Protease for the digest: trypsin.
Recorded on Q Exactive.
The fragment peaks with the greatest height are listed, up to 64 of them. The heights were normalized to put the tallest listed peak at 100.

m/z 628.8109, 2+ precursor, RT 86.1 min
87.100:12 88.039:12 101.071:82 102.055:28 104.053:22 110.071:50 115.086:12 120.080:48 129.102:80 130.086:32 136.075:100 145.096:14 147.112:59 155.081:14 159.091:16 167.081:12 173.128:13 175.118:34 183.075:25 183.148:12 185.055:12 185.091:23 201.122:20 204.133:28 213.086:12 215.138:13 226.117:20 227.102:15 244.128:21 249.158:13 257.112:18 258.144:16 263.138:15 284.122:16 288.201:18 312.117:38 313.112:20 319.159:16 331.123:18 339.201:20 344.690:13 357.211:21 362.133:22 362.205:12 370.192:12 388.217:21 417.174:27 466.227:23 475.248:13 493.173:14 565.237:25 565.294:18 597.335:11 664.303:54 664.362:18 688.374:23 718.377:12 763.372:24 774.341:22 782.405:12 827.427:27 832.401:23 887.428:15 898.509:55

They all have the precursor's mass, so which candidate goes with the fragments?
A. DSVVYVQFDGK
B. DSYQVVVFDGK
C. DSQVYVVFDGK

Answer: C

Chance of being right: 99%
Fragment matches: a1 = 88.039, imm(Q) = 101.071, imm(F) = 120.080, y1-H2O = 129.102, y1-NH3 = 130.086, imm(Y) = 136.075, y1 = 147.112, b2-H2O = 185.055, y2 = 204.133, b3-H2O = 313.112, y3 = 319.159, b3 = 331.123, int(VYV) = 362.205, y4 = 466.227, y5 = 565.294, y6 = 664.362, y7 = 827.427